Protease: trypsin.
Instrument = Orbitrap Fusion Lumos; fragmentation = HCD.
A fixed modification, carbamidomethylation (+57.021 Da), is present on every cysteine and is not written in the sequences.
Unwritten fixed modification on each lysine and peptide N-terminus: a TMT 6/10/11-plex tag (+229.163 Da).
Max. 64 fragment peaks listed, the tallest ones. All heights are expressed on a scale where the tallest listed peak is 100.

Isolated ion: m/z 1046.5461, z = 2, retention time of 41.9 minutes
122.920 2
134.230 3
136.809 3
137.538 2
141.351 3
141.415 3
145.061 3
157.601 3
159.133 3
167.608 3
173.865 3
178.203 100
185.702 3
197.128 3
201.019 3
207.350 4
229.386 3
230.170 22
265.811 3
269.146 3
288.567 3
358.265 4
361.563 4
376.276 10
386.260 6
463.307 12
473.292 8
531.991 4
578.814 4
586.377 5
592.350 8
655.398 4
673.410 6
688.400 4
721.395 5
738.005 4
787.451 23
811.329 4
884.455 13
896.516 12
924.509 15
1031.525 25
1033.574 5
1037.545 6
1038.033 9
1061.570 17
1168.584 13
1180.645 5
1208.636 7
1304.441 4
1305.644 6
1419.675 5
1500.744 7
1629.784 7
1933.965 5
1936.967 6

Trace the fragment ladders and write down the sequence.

Precursor: m/z 1046.5461; charge: 2+; neutral mass: 2091.078 Da.

Reading the y ions from the C-terminus, with water plus a proton (19.018) as the start:
y1 376.276: +357.258 = K(+229.16)
y2 463.307: +87.031 = S
y3 592.350: +129.043 = E
y4 721.395: +129.045 = E
y5 884.455: +163.060 = Y
y6 1031.525: +147.070 = F
y7 1168.584: +137.059 = H
y8 1305.644: +137.060 = H
y9 1419.675: +114.031 = N
Last y ion to whole peptide (MH+): 672.41 = a stretch that the mass alone does not identify

b ladder (N-terminus first), start = proton (1.007):
b? 386.260: +385.253 = tentatively R, or G + V, after taking off the terminal +229.16, order unknown
b? 473.292: +87.032 = S
b? 586.377: +113.085 = L/I
b? 673.410: +87.033 = S
b? 787.451: +114.041 = N
b? 924.509: +137.058 = H
b? 1061.570: +137.061 = H
b? 1208.636: +147.066 = F
b? 1500.744: +292.108 = tentatively E + Y, order unknown
b? 1629.784: +129.040 = E
Last b ion to whole peptide (MH+, less water): 444.29 = tentatively K(+229.16) + S, order unknown

These steps get as far as (385.253 Da)SLSNHHFYEESK, leaving the gaps open. Leu and Ile weigh the same, so both are written L.

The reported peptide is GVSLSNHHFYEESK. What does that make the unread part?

385.253 Da is [+229.1629]-GV, whose residues add up to 385.253.
Its calculated mass is 2091.079 Da, and the precursor gives 2091.078.

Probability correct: 99%
Annotated peaks: {"y1": 376.276, "y2": 463.307, "y3": 592.350, "y4": 721.395, "y5": 884.455, "y6": 1031.525, "y7": 1168.584, "y8": 1305.644, "y9": 1419.675, "b2": 386.260, "b3": 473.292, "b4": 586.377, "b5": 673.410, "b6": 787.451, "b7": 924.509, "b8": 1061.570, "b9": 1208.636, "b11": 1500.744, "b12": 1629.784, "b5-18": 655.398, "a2": 358.265, "a7": 896.516, "a8": 1033.574, "a9": 1180.645, "prec-18^2": 1037.545, "prec-17^2": 1038.033, "intact tag": 230.170}